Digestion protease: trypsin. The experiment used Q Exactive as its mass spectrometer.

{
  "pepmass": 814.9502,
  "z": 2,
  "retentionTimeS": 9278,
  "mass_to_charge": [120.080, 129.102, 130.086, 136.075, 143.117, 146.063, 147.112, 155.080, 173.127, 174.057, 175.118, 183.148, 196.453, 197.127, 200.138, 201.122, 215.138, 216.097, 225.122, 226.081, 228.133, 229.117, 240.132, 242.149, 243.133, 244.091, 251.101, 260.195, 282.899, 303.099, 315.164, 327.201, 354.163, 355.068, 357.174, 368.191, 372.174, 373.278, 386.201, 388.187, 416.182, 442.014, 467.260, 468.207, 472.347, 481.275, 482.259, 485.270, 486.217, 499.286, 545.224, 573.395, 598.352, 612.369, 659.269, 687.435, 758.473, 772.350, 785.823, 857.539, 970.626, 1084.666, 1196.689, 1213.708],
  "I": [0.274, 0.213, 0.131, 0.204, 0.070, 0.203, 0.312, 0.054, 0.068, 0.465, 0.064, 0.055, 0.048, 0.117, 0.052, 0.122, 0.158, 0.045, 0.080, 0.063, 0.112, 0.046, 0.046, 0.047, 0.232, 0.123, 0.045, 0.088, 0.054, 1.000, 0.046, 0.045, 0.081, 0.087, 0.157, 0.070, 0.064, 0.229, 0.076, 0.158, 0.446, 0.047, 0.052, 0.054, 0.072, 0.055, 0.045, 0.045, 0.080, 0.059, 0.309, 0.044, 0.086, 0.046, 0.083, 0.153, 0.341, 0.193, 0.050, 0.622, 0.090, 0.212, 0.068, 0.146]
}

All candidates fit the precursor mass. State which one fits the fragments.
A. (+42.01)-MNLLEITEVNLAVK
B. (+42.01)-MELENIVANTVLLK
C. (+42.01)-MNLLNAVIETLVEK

B. Matched b and y ions stand at 2 for A, 17 for B and 2 for C.

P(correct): 95%
Assignments: y1-H2O 129.102, y1-NH3 130.086, a1 146.063, y1 147.112, internal TV-CO 173.127, b1 174.057, internal NI-CO 200.138, internal TV 201.122, internal EL-CO 215.138, internal NT 216.097, internal EL-H2O 225.122, internal EN-H2O 226.081, internal NI 228.133, internal EL 243.133, internal EN 244.091, y2 260.195, b2 303.099, internal NTV 315.164, internal NIV 327.201, internal ELE-H2O 354.163, internal LEN 357.174, internal ELE 372.174, y3 373.278, internal VANT 386.201, a3 388.187, b3 416.182, y4 472.347, internal ELEN 486.217, b4 545.224, y5 573.395, y11-H2O²⁺ 598.352, b5 659.269, y6 687.435, y7 758.473, b6 772.350, y8 857.539, y9 970.626, y10 1084.666, y11-NH3 1196.689, y11 1213.708